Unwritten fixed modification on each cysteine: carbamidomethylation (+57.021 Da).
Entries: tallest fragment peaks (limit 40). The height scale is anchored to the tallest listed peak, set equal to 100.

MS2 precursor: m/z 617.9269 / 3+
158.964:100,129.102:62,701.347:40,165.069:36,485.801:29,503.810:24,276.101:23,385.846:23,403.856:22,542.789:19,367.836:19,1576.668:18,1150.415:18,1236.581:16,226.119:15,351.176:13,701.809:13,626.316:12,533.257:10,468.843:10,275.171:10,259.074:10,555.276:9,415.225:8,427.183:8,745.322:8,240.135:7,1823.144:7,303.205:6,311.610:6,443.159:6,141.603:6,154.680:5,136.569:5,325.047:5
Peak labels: 275.17 is y3 +KAG, 533.26 is y5 +EE, 701.35 is y7 +PA, 351.18 is y7²⁺, 415.23 is y8²⁺ +K, 701.81 is y14²⁺, 745.32 is y15²⁺ +S, 1576.67 is y16 +S, 276.10 is b2 +M[+15.9949]Q, 259.07 is b2-NH3, 427.18 is int PAEE, 555.28 is int PAEEK, 626.32 is int PAEEKA
Best candidate: M[+15.9949]QSSGGDDDNKPAEEKAG
Match confidence: fairly confident, 90%
Theoretical neutral mass: 1850.7589 Da
Error: +0.0 ppm
Share of listed intensity explained: 29%
Protein: Monovalent cation/proton antiporter-2 family protein (NVIE_020730, A0A060HLG2)
Species: Nitrososphaera viennensis
Precursor neutral mass: 1850.759 Da

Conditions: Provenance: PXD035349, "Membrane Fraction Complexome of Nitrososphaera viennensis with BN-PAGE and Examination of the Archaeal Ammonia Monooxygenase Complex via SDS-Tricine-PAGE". Biological source: Nitrososphaera viennensis EN76. Sample details: strain: EN76; material: membrane fraction; medium: freshwater medium with ammonium chloride and pyruvate; setting: continuous bioreactor culture; extract: n-dodecyl-beta-D-maltoside solubilised membrane proteins, gel bands. The proteins were cleaved with trypsin. Source instrument: Q Exactive HF. The software merged each recognised isotope cluster into one peak at charge 1.